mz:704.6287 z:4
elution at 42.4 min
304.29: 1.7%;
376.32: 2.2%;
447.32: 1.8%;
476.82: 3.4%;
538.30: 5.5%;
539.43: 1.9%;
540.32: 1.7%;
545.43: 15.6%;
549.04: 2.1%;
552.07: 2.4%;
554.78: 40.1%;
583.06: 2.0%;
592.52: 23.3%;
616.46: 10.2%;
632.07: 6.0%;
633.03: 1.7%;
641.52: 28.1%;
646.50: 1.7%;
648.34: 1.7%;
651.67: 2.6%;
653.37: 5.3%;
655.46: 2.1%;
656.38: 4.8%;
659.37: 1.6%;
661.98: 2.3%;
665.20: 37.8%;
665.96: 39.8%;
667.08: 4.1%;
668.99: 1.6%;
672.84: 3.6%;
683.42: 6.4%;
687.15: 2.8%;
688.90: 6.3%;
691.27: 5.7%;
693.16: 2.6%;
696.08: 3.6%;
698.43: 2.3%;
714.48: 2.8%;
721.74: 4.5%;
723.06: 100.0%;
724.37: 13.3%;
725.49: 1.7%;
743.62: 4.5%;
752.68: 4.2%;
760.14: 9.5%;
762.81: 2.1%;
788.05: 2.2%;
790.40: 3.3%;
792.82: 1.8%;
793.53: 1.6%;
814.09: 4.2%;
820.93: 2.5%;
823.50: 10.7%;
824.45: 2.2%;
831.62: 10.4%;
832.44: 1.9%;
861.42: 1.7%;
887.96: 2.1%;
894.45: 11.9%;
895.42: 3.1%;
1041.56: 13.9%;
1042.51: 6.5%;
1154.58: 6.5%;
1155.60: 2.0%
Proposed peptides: {"[TMT6plex]-YRGVSFYEVPPHLFAVADTVYR": "confident"}
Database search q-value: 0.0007
From protein: Unconventional myosin-Ic (MYO1C, O00159)
Location: 104-125
Taxon: Homo sapiens
Precursor neutral mass: 2814.486 Da
Residues the ladder does not order: Y1-E8, P11-H12, T19-R22
Fragment annotation:
304.29: 1.7% "unknown";
376.32: 2.2% "unknown";
447.32: 1.8% "unknown";
476.82: 3.4% "unknown";
538.30: 5.5% "y4";
539.43: 1.9% "y4 isotope";
540.32: 1.7% "unknown";
545.43: 15.6% "unknown";
549.04: 2.1% "unknown";
552.07: 2.4% "unknown";
554.78: 40.1% "b12+++";
583.06: 2.0% "unknown";
592.52: 23.3% "b13+++";
616.46: 10.2% "b8++";
632.07: 6.0% "unknown";
633.03: 1.7% "unknown";
641.52: 28.1% "b14+++";
646.50: 1.7% "unknown";
648.34: 1.7% "unknown";
651.67: 2.6% "unknown";
653.37: 5.3% "y5";
655.46: 2.1% "unknown";
656.38: 4.8% "unknown";
659.37: 1.6% "unknown";
661.98: 2.3% "unknown";
665.20: 37.8% "b15+++";
665.96: 39.8% "b9++";
667.08: 4.1% "unknown";
668.99: 1.6% "unknown";
672.84: 3.6% "unknown";
683.42: 6.4% "unknown";
687.15: 2.8% "unknown";
688.90: 6.3% "unknown";
691.27: 5.7% "unknown";
693.16: 2.6% "unknown";
696.08: 3.6% "unknown";
698.43: 2.3% "unknown";
714.48: 2.8% "b10++";
721.74: 4.5% "unknown";
723.06: 100.0% "unknown";
724.37: 13.3% "y6";
725.49: 1.7% "y6 isotope";
743.62: 4.5% "y13++";
752.68: 4.2% "unknown";
760.14: 9.5% "b18+++";
762.81: 2.1% "unknown";
788.05: 2.2% "unknown";
790.40: 3.3% "unknown";
792.82: 1.8% "unknown";
793.53: 1.6% "unknown";
814.09: 4.2% "unknown";
820.93: 2.5% "unknown";
823.50: 10.7% "y7";
824.45: 2.2% "y7 isotope";
831.62: 10.4% "b12++";
832.44: 1.9% "unknown";
861.42: 1.7% "unknown";
887.96: 2.1% "b13++";
894.45: 11.9% "y8";
895.42: 3.1% "y8 isotope";
1041.56: 13.9% "y9";
1042.51: 6.5% "y9 isotope";
1154.58: 6.5% "y10";
1155.60: 2.0% "y10 isotope"

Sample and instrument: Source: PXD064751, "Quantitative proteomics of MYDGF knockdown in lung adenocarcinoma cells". Sampled organism(s): Homo sapiens. Cleavage enzyme: trypsin. Instrument = Orbitrap Fusion Lumos; fragmentation = CID. Low-resolution MS/MS; allow 0.5 m/z on fragment masses.